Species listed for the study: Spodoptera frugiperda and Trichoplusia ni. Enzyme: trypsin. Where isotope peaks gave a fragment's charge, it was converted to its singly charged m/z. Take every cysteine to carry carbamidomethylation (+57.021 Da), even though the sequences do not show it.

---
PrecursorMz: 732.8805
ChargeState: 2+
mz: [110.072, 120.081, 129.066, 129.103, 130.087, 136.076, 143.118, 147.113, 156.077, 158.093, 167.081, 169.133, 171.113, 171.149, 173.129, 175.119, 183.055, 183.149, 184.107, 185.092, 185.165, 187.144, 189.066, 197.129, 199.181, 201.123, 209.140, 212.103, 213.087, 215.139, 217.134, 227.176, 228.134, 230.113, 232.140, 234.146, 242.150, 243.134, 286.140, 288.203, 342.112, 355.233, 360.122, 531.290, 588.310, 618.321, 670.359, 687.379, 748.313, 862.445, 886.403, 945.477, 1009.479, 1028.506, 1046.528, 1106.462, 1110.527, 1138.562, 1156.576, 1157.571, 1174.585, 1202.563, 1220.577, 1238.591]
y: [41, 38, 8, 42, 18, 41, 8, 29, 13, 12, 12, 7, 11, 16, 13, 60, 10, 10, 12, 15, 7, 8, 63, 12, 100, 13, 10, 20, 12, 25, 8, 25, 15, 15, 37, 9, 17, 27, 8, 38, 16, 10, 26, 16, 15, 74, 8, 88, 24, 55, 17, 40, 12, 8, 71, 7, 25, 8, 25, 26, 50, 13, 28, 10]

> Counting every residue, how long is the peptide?
Peptide length = 12 residues.

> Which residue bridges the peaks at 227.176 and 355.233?
The distance between the peaks is 128.057, which fits the residue mass of glutamine (Q), 128.059.

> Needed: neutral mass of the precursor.
From (m/z − 1.00728) × 2 we get 1463.746 Da.

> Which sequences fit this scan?
LIQTM[+15.9949]MLSNELR
Estimated probability: 0.98

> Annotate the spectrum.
{"y1-17": 158.093, "y1": 175.119, "a2": 199.181, "b2": 227.176, "y2": 288.203, "b3": 355.233, "y4": 531.290, "y5": 618.321, "b6-64": 670.359, "y7": 862.445, "y8-64": 945.477, "y8": 1009.479, "y9-64": 1046.528, "y9": 1110.527, "y10-64": 1174.585, "y10-18": 1220.577, "y10": 1238.591}

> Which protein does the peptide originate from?
poly(A)-specific ribonuclease (LOC118269600, A0A9R0EKS2, Spodoptera frugiperda), residues 368 to 379; number of other genes with the same peptide: 2.

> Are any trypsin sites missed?
There are none.

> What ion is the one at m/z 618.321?
Peak m/z 618.321 -> y5: the last 5 residues (SNELR), charge 1+.